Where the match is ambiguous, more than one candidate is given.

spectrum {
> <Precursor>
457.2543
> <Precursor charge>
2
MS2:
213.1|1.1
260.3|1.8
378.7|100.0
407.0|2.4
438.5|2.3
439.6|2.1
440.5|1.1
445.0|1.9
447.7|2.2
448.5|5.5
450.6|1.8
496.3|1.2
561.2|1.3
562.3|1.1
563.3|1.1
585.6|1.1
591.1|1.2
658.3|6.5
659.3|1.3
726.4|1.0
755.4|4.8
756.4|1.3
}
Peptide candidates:
1) TGPPATELK	99%
PTMs: none
Formula: C40H68N10O14
Precursor error: +2.6 ppm
Intensity explained: 79%
Bonds covered: 2 of 8
From protein: Protein disulfide-isomerase (BEMITA_LOCUS9406, A0A9P0AFJ2)
Location: 132-140
Protein's organism: Bemisia tabaci
Precursor neutral mass: 912.494 Da
Order taken from the database: T1-G2, P4-K9
Fragment ions: 658.3 = y6, 755.4 = y7, 378.7 = y7^2+, 659.3 = y6 iso1, 756.4 = y7 iso1

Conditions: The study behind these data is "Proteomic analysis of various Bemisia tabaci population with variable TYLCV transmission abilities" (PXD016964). The biological material was derived from Bemisia tabaci. Sample details: material: whole adult insects; medium: cotton seedlings. Digestion: trypsin. Measurements were performed with LTQ Orbitrap Velos as the instrument. Fragments were measured at unit resolution, so match them within 0.5 m/z.